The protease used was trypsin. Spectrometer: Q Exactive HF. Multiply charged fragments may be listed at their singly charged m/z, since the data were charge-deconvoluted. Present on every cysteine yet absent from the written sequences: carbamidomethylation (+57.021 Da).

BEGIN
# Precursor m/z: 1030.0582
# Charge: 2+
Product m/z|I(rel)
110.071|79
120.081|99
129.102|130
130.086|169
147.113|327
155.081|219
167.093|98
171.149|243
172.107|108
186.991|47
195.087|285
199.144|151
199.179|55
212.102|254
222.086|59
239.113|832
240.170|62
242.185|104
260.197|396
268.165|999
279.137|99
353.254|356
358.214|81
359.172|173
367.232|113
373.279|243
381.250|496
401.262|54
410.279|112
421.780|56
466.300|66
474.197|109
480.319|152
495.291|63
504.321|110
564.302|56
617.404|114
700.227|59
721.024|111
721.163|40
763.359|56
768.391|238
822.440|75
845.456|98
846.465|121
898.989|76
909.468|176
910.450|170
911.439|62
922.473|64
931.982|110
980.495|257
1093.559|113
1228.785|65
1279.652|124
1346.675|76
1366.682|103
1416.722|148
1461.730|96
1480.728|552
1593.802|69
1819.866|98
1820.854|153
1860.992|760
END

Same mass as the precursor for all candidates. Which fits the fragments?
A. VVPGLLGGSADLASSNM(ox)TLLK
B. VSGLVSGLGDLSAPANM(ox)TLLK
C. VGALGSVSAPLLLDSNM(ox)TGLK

Select A (VVPGLLGGSADLASSNM(ox)TLLK). The counts of b and y ions that match are 13 for A, 4 for B and 2 for C.

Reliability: near certain
Peaks accounted for: 129.10 y1-H2O | 130.09 y1-NH3 | 147.11 y1 | 171.15 a2 | 199.14 b2 | 242.19 y2-H2O | 260.20 y2 | 268.17 int(PGL) | 367.23 int(VPGL) | 373.28 y3 | 381.25 int(PGLL) | 466.30 b5 | 495.29 int(PGLLGG) | 822.44 y7 | 909.47 y8 | 922.47 y19-NH3(2+) | 980.50 y9 | 1279.65 y12 | 1366.68 y13 | 1416.72 y15-CH4SO | 1480.73 y15 | 1593.80 y16 | 1860.99 y19